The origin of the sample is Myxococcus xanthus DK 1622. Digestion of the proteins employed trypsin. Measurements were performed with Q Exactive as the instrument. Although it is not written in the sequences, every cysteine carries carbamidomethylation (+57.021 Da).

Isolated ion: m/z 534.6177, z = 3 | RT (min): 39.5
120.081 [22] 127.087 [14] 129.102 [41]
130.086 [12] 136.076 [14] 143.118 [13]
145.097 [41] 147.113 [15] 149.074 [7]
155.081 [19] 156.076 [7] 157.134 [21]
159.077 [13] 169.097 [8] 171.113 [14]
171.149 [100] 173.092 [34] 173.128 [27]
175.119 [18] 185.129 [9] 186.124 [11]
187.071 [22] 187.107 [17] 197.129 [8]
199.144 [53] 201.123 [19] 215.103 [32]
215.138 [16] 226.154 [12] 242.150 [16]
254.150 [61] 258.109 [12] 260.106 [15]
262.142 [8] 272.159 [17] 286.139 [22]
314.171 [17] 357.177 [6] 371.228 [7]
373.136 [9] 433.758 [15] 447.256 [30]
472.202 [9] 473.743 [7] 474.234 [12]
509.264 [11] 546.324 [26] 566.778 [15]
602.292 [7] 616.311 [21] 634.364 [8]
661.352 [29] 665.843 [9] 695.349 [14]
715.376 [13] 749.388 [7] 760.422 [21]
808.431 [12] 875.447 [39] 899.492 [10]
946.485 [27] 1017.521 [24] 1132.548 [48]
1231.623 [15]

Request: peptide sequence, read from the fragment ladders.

The precursor ion (m/z 534.6177, charge 3+) has a neutral mass of 1600.831 Da.

For the y series, read from the C-terminus and start from water plus a proton (19.018):
y1 147.113: +128.095 = K
y2 262.142: +115.029 = D
y4 447.256: +185.114 = tentatively G + K, order unknown
y5 546.324: +99.068 = V
y6 661.352: +115.028 = D
y7 760.422: +99.070 = V
y8 875.447: +115.025 = D
y9 946.485: +71.038 = A
y10 1017.521: +71.036 = A
y11 1132.548: +115.027 = D
y12 1231.623: +99.075 = V
What remains between the final y ion and the whole peptide (MH+)? 370.22 = residues left unassigned

b fragments, read from the N-terminus, starting with one proton (1.007):
b2 173.092: +172.085 = tentatively A + T, order unknown
b3 272.159: +99.067 = V
b4 371.228: +99.069 = V

What the steps support is [172.085]VVVDAADVDV[185.114]DK; they leave the rest open.

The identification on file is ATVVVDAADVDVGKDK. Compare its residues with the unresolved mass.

172.085 Da is AT, whose residues add up to 172.085.
185.114 Da is GK, whose residues add up to 185.116.
Whole peptide: calculated 1600.831 Da, measured 1600.831.

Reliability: 0.99
Fragment assignments:
129.102	y1-H2O
130.086	y1-NH3
145.097	a2
147.113	y1
155.081	b2-H2O
159.077	DA-CO internal
171.149	VV-CO internal
173.092	b2
173.128	TV-CO internal
186.124	GK internal
187.071	DA internal
187.107	y3-NH3++
199.144	VV internal
201.123	TV internal
215.103	VD internal
254.150	b3-H2O
258.109	DAA internal
262.142	y2
272.159	b3
286.139	VDA internal
314.171	VVD internal
357.177	VDAA internal
371.228	b4
373.136	DAAD internal
447.256	y4
473.743	y9++
509.264	y10++
546.324	y5
566.778	y11++
616.311	y12++
661.352	y6
665.843	y13++
715.376	y14++
760.422	y7
875.447	y8
946.485	y9
1017.521	y10
1132.548	y11
1231.623	y12